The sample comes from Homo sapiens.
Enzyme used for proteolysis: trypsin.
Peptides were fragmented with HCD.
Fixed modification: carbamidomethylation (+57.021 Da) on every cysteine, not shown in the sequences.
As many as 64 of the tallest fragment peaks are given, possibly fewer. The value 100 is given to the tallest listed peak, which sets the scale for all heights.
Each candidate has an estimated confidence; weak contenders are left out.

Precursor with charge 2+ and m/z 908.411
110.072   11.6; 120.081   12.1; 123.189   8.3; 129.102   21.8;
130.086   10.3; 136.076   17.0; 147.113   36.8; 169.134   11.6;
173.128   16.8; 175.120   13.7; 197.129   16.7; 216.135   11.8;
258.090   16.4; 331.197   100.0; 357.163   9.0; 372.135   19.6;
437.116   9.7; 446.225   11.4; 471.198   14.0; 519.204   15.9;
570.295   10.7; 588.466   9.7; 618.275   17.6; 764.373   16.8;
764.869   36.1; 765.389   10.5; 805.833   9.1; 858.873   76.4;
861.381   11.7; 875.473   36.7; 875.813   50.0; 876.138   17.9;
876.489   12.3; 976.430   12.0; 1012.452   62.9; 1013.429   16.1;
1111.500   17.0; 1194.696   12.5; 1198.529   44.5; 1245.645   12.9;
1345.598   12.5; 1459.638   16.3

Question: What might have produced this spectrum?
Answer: VPCNFSVTAACYDPSK
Confidence in the match: 0.99

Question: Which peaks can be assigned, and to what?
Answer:
120.081: imm. F
129.102: y_1-H2O+
130.086: y_1-NH3+
136.076: imm. Y
147.113: y_1+
169.134: a_2+
197.129: b_2+
216.135: y_2-H2O+
258.090: int PC
331.197: y_3+
357.163: b_3+
372.135: int PCN
446.225: y_4+
471.198: b_4+
519.204: int PCNF
618.275: b_5+
858.873: y_15++
1012.452: y_9+
1111.500: y_10+
1198.529: y_11+
1345.598: y_12+
1459.638: y_13+

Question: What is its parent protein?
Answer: Lariat debranching enzyme (DBR1, Q9UK59), residues 337 to 352.

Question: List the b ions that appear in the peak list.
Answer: b2, b3, b4 and b5.

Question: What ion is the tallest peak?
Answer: m/z 331.197 is assigned as y_3+, that is, the last 3 residues (PSK), charge 1+.

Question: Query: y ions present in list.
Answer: y1, y3, y4, y9, y10, y11, y12, y13 and y15.